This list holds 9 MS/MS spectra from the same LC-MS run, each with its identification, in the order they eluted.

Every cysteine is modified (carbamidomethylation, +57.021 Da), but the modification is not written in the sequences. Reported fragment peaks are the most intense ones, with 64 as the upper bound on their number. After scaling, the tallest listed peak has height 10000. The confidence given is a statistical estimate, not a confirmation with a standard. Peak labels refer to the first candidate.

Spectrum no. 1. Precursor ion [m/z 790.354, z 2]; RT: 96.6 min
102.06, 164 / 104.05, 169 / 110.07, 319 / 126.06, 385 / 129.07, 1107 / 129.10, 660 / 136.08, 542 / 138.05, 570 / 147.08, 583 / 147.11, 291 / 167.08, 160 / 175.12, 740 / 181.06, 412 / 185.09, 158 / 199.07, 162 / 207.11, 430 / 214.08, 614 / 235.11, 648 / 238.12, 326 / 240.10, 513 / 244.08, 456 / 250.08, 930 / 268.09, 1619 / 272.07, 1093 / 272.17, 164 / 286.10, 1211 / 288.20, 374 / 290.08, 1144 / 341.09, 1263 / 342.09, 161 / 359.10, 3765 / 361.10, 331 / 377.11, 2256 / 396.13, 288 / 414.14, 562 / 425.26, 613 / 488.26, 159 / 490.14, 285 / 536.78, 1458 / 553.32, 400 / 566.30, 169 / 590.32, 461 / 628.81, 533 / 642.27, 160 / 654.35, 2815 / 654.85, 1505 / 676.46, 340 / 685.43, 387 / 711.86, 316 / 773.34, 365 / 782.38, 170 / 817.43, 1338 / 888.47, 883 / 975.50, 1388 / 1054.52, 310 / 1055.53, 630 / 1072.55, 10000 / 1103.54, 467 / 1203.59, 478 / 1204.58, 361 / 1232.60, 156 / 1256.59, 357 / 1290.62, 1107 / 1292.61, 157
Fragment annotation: y1 +R at 175.12, y2 +L at 288.20, y3 +H at 425.26, y4 +Q at 553.32, y6 +YT at 817.43, y7 +A at 888.47, y8 +S at 975.50, y8++ at 488.26, y9 +P at 1072.55, y9++ at 536.78, y10 +M at 1203.59, y11 +S at 1290.62, b2 +EC at 290.08, b3 +S at 377.11, y9-NH3 at 1055.53, b2-H2O at 272.07, b3-H2O at 359.10, b4-H2O at 490.14, a1 at 102.06, PS-H2O internal at 167.08, PS internal at 185.09, AY-CO internal at 207.11, AY internal at 235.11, Imm-M at 104.05, Imm-H at 110.07, Imm-Y at 136.08
Peptide: ECSMPSAYTQHLR [99%]
Bond coverage: 10 of 12
Residues whose order the peaks leave open: E1-C2, Y8-T9

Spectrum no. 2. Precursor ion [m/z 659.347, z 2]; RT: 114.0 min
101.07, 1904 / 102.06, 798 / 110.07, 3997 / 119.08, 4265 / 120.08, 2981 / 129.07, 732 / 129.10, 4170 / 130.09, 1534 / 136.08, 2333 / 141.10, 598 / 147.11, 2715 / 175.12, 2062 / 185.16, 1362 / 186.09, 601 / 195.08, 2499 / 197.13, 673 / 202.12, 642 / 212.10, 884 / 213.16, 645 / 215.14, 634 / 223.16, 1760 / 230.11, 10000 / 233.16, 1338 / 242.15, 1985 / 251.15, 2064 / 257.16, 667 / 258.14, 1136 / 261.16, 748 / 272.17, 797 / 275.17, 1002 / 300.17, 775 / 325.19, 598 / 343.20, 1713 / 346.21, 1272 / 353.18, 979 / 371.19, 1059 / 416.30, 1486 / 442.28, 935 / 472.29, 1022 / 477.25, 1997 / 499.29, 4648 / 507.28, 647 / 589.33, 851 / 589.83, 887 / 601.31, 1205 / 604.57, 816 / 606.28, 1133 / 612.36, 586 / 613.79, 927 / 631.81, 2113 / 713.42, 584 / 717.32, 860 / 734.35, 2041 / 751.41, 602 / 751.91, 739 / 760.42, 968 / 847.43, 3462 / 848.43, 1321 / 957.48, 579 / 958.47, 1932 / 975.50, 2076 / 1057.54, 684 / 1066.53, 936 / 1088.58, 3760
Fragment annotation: y1 +K at 147.11, y2 +Q at 275.17, y3 +A at 346.21, y4 +M at 477.25, y6 +QE at 734.35, y7 +L at 847.43, y8 +Q at 975.50, y9 +L at 1088.58, b2 +TQ at 230.11, b3 +L at 343.20, y1-H2O at 129.10, y1-NH3 at 130.09, y2-H2O at 257.16, y2-NH3 at 258.14, y6-NH3 at 717.32, y8-H2O at 957.48, y8-NH3 at 958.47, b2-H2O at 212.10, b3-H2O at 325.19, a2 at 202.12, LQE-H2O internal at 353.18, LQE internal at 371.19, Imm-Q at 101.07, Imm-E at 102.06
Peptide: TQLQLQEMAQK [99%]
Bond coverage: 8 of 10
Residues whose order the peaks leave open: T1-Q2, Q6-E7

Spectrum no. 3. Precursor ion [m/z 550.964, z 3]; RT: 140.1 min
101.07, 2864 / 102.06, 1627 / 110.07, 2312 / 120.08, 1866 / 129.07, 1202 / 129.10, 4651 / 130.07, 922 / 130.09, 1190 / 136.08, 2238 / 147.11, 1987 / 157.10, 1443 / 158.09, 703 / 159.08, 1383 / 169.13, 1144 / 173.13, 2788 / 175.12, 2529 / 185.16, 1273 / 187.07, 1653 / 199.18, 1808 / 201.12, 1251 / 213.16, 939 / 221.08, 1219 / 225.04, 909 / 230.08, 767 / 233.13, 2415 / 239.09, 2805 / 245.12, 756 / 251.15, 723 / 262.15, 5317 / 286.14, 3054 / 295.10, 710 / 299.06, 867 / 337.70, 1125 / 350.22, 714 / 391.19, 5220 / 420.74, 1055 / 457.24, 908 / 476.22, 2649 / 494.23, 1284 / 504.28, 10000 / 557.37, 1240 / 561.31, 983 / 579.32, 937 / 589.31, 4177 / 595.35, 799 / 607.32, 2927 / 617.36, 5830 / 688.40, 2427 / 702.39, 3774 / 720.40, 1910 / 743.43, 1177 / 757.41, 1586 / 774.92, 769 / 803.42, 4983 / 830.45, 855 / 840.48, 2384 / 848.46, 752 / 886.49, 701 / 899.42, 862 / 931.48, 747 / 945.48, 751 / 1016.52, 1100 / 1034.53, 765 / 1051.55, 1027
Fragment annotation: y1 +R at 175.12, y2 +S at 262.15, y3 +E at 391.19, y4 +I at 504.28, y5 +I at 617.36, y6 +A at 688.40, y7 +N[+0.9840] at 803.42, y8 +Q at 931.48, y10++ +LI at 579.32, b4 at 494.23, b5 +L at 607.32, b6 +I at 720.40, b7 +Q at 848.46, b9 +N[+0.9840]A at 1034.53, y1-NH3 at 158.09, y2-NH3 at 245.12, y8-H2O++ at 457.24, b4-H2O at 476.22, b5-H2O at 589.31, b6-H2O at 702.39, b7-H2O at 830.45, b8-H2O at 945.48, b9-H2O at 1016.52, a1 at 102.06, N[+0.9840]A-CO internal at 159.08, N[+0.9840]A internal at 187.07, HL internal at 251.15, VHL internal at 350.22, Imm-Q at 101.07, Imm-H at 110.07
Peptide: EQVHLIQN[+0.9840]AIIESR [99%]
Bond coverage: 10 of 13
Residues whose order the peaks leave open: E1-H4

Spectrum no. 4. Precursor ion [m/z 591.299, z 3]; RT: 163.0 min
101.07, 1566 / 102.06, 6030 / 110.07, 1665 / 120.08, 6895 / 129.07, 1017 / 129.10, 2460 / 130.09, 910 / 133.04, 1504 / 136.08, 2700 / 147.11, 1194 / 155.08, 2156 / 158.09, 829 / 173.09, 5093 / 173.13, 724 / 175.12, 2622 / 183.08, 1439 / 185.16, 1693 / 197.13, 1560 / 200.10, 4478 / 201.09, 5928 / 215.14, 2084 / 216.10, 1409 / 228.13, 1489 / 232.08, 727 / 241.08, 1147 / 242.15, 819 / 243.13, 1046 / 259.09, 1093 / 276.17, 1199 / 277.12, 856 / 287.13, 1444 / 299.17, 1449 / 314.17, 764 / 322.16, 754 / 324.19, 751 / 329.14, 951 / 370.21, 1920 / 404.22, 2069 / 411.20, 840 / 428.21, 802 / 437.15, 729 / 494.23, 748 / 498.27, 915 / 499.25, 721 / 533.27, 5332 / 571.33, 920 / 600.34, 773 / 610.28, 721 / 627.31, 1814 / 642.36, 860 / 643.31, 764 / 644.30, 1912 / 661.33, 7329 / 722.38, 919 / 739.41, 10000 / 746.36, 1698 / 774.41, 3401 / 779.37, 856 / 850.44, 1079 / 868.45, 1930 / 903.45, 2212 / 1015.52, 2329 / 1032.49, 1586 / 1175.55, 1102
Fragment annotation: y1 +R at 175.12, y2 +T at 276.17, y3 +Q at 404.22, y4 +E at 533.27, y5 +Q at 661.33, y6 +L at 774.41, y7 +E at 903.45, y8 +E at 1032.49, b2 +AQ at 200.10, b3 +V at 299.17, b5 +QA at 498.27, b6 +E at 627.31, y1-NH3 at 158.09, y5-H2O at 643.31, y5-NH3 at 644.30, y5-H2O++ at 322.16, b2-NH3 at 183.08, b7-H2O at 722.38, AEI internal at 314.17, QAE internal at 329.14, VQAE internal at 428.21, LQEQ internal at 499.25, Imm-Q at 101.07, Imm-E at 102.06
Peptide: AQVQAEIEELQEQTR [99%]
Bond coverage: 12 of 14
Residues whose order the peaks leave open: A1-Q2, Q4-A5

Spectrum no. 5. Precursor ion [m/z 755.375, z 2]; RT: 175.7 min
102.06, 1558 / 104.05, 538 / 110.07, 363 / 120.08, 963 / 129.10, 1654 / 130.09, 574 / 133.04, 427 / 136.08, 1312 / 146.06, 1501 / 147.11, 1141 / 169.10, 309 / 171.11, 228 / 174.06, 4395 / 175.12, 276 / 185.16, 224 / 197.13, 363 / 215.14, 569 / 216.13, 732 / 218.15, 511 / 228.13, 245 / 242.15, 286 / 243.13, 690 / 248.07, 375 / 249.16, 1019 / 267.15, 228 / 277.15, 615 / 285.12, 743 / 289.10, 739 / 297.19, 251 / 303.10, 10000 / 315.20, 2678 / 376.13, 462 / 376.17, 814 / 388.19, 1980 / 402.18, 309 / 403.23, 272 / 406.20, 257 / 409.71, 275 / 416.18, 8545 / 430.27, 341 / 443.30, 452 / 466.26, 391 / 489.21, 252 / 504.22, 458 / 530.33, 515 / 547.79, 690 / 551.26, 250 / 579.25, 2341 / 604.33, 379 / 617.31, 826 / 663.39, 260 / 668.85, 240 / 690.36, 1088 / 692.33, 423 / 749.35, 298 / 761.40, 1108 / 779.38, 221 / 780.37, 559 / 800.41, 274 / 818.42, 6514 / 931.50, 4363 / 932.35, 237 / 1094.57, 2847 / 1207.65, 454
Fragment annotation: y1 +K at 147.11, y2 +A at 218.15, y3 +P at 315.20, y4 +K at 443.30, y5 +S at 530.33, y6 +C at 690.36, y7 +A at 761.40, y8 +G at 818.42, y8++ at 409.71, y9 +L at 931.50, y9++ at 466.26, y10 +Y at 1094.57, y10++ at 547.79, y11 +L at 1207.65, y11++ at 604.33, y12++ +E at 668.85, b1 +[+42.0106]-M at 174.06, b2 +E at 303.10, b3 +L at 416.18, b4 +Y at 579.25, b5 +L at 692.33, b6 +G at 749.35, y1-H2O at 129.10, y1-NH3 at 130.09, y3-H2O at 297.19, y8-H2O at 800.41, a1 at 146.06, a3 at 388.19, a4 at 551.26, PA internal at 169.10, LG internal at 171.11, EL-CO internal at 215.14, SK internal at 216.13, LGA internal at 242.15, EL internal at 243.13, CS internal at 248.07, LY-CO internal at 249.16, LY internal at 277.15, GAC internal at 289.10, GACS internal at 376.13, CSK internal at 376.17, LGAC internal at 402.18, ELY internal at 406.20, Imm-E at 102.06, Imm-M at 104.05, Imm-C(cam) at 133.04, Imm-Y at 136.08
Peptide: [+42.0106]-MELYLGACSKPAK [99%]
Bond coverage: 12 of 12
Residues whose order the peaks leave open: none

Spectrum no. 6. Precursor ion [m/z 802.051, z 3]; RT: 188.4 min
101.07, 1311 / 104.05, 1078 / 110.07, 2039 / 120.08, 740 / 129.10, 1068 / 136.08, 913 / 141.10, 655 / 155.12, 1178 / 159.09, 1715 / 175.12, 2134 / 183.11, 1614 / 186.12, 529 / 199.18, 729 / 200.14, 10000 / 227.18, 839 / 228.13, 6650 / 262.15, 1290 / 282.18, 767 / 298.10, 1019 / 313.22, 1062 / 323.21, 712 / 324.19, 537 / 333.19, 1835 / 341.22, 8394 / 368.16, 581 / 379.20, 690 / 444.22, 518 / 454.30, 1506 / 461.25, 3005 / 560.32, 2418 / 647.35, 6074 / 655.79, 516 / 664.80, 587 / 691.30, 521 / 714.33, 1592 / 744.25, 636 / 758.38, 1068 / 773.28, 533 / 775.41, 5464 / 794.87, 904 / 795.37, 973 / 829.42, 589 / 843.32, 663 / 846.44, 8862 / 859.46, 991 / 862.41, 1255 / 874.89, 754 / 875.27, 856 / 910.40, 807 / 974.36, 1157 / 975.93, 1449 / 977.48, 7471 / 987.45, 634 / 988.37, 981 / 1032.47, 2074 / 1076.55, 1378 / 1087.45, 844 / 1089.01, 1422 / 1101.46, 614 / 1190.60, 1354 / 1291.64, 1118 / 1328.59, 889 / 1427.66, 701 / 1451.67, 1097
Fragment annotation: y1 +R at 175.12, y2 +S at 262.15, y3 +A at 333.19, y4 +Q at 461.25, y5 +V at 560.32, y6 +S at 647.35, y7 +Q at 775.41, y8 +A at 846.44, y9 +M at 977.48, y10 +V at 1076.55, y11 +N at 1190.60, y12 +T at 1291.64, y13 +C at 1451.67, y14++ +H at 794.87, y15++ +C at 874.89, y16++ +A at 910.40, y17++ +M at 975.93, y18++ +L at 1032.47, y19++ +L at 1089.01, b2 +NL at 228.13, b3 +L at 341.22, b4 +L at 454.30, b11 at 1328.59, b11++ at 664.80, b12 +V at 1427.66, b12++ at 714.33, y4-NH3 at 444.22, y7-NH3 at 758.38, y7-H2O++ at 379.20, y8-NH3 at 829.42, b3-H2O at 323.21, b3-NH3 at 324.19, b11-H2O++ at 655.79, a2 at 200.14, a3 at 313.22, LL-CO internal at 199.18, LL internal at 227.18, CH internal at 298.10, Imm-Q at 101.07, Imm-M at 104.05, Imm-H at 110.07, y14++ M+1 at 795.37
Peptide: NLLLMACHCTNVMAQSVQASR [99%]
Bond coverage: 19 of 20
Residues whose order the peaks leave open: N1-L2

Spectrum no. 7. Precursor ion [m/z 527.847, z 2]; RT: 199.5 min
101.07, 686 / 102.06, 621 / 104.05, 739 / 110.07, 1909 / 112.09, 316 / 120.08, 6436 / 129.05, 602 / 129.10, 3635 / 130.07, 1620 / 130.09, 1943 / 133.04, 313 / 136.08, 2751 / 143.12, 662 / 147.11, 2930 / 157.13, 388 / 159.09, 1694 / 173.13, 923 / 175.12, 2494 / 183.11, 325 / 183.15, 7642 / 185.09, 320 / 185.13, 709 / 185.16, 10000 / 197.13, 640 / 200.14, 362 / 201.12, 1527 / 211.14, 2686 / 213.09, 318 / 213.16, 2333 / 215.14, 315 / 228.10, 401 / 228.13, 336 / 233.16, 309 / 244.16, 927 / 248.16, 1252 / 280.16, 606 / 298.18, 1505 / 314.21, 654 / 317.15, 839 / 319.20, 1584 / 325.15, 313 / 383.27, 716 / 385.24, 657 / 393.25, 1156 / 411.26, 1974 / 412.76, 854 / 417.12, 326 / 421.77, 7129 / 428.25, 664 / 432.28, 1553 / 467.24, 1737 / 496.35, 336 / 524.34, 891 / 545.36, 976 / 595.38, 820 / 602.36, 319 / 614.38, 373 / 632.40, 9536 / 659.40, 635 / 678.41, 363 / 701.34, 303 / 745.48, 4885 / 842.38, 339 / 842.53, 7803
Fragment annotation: y1 +K at 147.11, y2 +T at 248.16, y3 +A at 319.20, y4 +I at 432.28, y5 +L at 545.36, y6 +S at 632.40, y7 +L at 745.48, y8 +P at 842.53, y8++ at 421.77, b2 +VL at 213.16, y1-H2O at 129.10, y1-NH3 at 130.09, y6-H2O at 614.38, y8-H2O++ at 412.76, a2 at 185.16, IA-CO internal at 157.13, LS-CO internal at 173.13, LS-H2O internal at 183.11, LP-CO internal at 183.15, IA internal at 185.13, LS internal at 201.12, LP internal at 211.14, PLS-H2O internal at 280.16, PLS internal at 298.18, LSL internal at 314.21, SLIA internal at 385.24, LPLS internal at 411.26, PLSLI internal at 524.34, PLSLIA internal at 595.38
Peptide: VLPLSLIATK [99%]
Bond coverage: 8 of 9
Residues whose order the peaks leave open: V1-L2

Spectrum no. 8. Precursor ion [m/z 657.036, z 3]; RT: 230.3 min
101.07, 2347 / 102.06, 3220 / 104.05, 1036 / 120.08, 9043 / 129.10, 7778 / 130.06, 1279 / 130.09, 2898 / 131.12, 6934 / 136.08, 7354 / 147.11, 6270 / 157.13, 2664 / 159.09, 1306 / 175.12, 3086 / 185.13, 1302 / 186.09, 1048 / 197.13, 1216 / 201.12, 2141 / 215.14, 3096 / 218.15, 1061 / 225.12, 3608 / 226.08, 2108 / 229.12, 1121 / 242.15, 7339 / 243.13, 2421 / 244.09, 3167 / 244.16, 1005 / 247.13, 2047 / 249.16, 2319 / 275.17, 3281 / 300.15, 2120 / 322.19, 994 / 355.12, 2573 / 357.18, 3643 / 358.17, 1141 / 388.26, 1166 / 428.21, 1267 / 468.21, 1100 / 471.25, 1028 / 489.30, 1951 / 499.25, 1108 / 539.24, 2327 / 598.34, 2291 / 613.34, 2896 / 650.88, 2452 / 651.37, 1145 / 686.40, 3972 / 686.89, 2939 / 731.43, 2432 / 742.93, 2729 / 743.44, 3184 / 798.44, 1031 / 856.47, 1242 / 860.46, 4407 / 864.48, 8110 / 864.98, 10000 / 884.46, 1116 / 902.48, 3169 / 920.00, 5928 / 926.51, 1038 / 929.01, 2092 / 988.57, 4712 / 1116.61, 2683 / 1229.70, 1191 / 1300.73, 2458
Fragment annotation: y1 +K at 147.11, y2 +A at 218.15, y3 +G at 275.17, y4 +L at 388.26, y5 +T at 489.30, y7 +LE at 731.43, y8 +E at 860.46, y9 +K at 988.57, y10 +Q at 1116.61, y11 +I at 1229.70, y12 +A at 1300.73, y12++ at 650.88, y13++ +A at 686.40, y14++ +L at 742.93, y16++ +NE at 864.48, b2 +IQ at 242.15, y1-H2O at 129.10, y1-NH3 at 130.09, y2-NH3 at 201.12, y15-H2O++ at 798.44, y17-NH3++ at 920.00, b2-NH3 at 225.12, b4-NH3 at 468.21, precursor-NH3+++ at 651.37, NEL internal at 357.18, NELA internal at 428.21, Imm-Q at 101.07, Imm-E at 102.06, y14++ M+1 at 743.44, y16++ M+1 at 864.98
Peptide: IQNELAAIQKELETLGAK [99%]
Bond coverage: 14 of 17
Residues whose order the peaks leave open: I1-Q2, N3-E4, L12-E13

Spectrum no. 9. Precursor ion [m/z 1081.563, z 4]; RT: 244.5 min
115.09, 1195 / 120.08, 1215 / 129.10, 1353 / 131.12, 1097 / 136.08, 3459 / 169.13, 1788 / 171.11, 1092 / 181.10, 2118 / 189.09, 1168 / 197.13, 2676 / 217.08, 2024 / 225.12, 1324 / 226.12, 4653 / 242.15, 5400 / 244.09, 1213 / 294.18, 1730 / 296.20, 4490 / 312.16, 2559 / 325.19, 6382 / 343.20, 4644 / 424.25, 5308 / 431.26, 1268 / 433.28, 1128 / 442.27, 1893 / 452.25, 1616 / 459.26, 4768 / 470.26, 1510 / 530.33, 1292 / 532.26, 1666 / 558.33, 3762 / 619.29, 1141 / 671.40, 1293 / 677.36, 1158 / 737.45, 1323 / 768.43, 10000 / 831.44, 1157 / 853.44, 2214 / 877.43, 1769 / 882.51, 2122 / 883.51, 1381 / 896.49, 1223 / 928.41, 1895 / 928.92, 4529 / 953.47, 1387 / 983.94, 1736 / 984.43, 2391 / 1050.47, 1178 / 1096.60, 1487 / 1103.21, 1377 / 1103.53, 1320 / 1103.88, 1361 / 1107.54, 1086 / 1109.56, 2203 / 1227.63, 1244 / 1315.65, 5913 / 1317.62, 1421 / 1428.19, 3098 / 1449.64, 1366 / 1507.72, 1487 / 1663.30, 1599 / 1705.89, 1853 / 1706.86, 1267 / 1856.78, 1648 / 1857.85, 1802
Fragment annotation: y7 at 768.43, y8 +Q at 896.49, y10 +SL at 1096.60, y11 +M at 1227.63, y15 at 1705.89, y15++ at 853.44, y24++ at 1315.65, y24+++ at 877.43, y26++ +PQ at 1428.19, b2 +IQ at 242.15, b3 +T at 343.20, b4 +V at 442.27, b7 +PVV at 737.45, b2-NH3 at 225.12, b3-H2O at 325.19, b4-H2O at 424.25, b8-H2O at 882.51, b8-NH3 at 883.51, VP-CO internal at 169.13, LG internal at 171.11, ST internal at 189.09, VP internal at 197.13, PQ internal at 226.12, VPV internal at 296.20, PVVY internal at 459.26, PTLGT internal at 470.26, PVVYV internal at 558.33, Imm-F at 120.08, Imm-Y at 136.08
Peptide: IQTVPVVYVPTLGTPQPGFFNSTSSPPHFMSLQPPLAQSR [90%]
Bond coverage: 11 of 39
Residues whose order the peaks leave open: I1-Q2, P5-V7, Y8-T14, P15-Q16, P17-S25, P26-F29, S31-L32, P34-R40

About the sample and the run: The biological source of the sample is Homo sapiens. Sample details: material: ejaculated spermatozoa. The digest was prepared with trypsin. The fragments were produced by HCD.